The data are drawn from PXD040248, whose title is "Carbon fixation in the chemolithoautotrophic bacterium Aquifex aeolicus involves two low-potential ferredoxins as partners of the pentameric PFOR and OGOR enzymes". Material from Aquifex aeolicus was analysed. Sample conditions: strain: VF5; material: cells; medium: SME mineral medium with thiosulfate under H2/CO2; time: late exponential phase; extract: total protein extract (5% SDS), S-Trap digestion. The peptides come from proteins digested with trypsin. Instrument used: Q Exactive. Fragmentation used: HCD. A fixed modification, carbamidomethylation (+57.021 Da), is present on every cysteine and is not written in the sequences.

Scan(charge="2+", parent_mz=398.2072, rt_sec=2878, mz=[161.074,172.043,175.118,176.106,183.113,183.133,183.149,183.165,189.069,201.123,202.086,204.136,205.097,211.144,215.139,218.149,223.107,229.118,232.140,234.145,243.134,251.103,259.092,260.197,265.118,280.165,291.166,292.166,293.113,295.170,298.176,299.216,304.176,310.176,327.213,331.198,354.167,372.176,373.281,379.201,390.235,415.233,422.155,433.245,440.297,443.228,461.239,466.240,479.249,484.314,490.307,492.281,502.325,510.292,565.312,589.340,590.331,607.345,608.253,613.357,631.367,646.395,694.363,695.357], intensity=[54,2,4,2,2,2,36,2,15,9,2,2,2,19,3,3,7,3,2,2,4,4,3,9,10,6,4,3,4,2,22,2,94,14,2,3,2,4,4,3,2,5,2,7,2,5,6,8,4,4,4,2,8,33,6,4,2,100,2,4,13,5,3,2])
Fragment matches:
310.18 y(2)
510.29 y(4)
607.35 y(5)
304.18 y(5)++
189.07 b(2)
292.17 y(2)-H2O
379.20 y(3)-H2O
492.28 y(4)-H2O
589.34 y(5)-H2O
295.17 y(5)-H2O++
161.07 a(2)
183.11 int IS-H2O
183.15 int PI-CO
201.12 int IS
211.14 int PI
223.11 int SY-CO
251.10 int SY
280.17 int PIS-H2O
298.18 int PIS
461.24 int PISY
Candidates: {"GMPISYK": "60%"}
Precursor neutral mass: 794.400 Da